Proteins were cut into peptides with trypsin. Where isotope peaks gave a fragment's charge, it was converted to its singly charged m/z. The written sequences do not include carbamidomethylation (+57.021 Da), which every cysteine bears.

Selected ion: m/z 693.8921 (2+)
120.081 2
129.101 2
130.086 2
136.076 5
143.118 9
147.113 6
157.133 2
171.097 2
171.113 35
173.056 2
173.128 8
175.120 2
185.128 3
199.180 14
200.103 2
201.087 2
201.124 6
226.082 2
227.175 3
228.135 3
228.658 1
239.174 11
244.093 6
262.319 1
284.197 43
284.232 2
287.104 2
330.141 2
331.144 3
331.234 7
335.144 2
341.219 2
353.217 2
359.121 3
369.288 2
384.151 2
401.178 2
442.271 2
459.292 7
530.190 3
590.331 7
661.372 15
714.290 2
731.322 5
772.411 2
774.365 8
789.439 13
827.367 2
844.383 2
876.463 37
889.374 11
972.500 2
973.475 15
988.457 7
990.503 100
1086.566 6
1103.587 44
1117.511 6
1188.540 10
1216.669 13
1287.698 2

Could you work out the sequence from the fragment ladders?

The precursor m/z of 693.8921 at charge 2+ translates to a neutral mass of 1385.770 Da.

Take water plus a proton (19.018) as the start and read the y series from the C-terminus:
y1 147.113: +128.095 = K
y3 331.234: +184.121 = a gap that fits A + L/I (order open)
y4 459.292: +128.058 = Q
y5 590.331: +131.039 = M
y6 661.372: +71.041 = A
y8 876.463: +215.091 = a gap that fits N + T, or Q + S (order open)
y9 990.503: +114.040 = N
y10 1103.587: +113.084 = L/I
y11 1216.669: +113.082 = L/I
y12 1287.698: +71.029 = A
The gap from the last y ion to the whole peptide (MH+) is 99.08, which corresponds to V

The b ions, taken from the N-terminus, build up from a proton (1.007):
b2 171.113: +170.106 = a gap that fits A + V, or G + L/I (order open)
b3 284.197: +113.084 = L/I

Reading, N- to C-terminus: VALLN<gap 215.091>AMQ<gap 184.121>K (unresolved stretches are given as masses). L is written for L/I.

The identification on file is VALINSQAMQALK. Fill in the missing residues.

The gap of 215.091 is SQ, calculated 215.091.
The gap of 184.121 is AL, calculated 184.121.
Whole peptide: calculated 1385.770 Da, measured 1385.770.

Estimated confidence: very high
Assignments: 147.11 -> y1 | 331.23 -> y3 | 459.29 -> y4 | 590.33 -> y5 | 661.37 -> y6 | 876.46 -> y8 | 990.50 -> y9 | 1103.59 -> y10 | 1216.67 -> y11 | 1287.70 -> y12 | 171.11 -> b2 | 284.20 -> b3 | 129.10 -> y1-18 | 130.09 -> y1-17 | 442.27 -> y4-17 | 972.50 -> y9-18 | 973.48 -> y9-17 | 1086.57 -> y10-17 | 143.12 -> a2 | 157.13 -> internal-AL-28 | 185.13 -> internal-AL | 199.18 -> internal-LI-28 | 200.10 -> internal-QA | 227.18 -> internal-LI | 228.14 -> internal-IN | 330.14 -> internal-NSQ | 331.14 -> internal-QAM | 341.22 -> internal-LIN | 401.18 -> internal-NSQA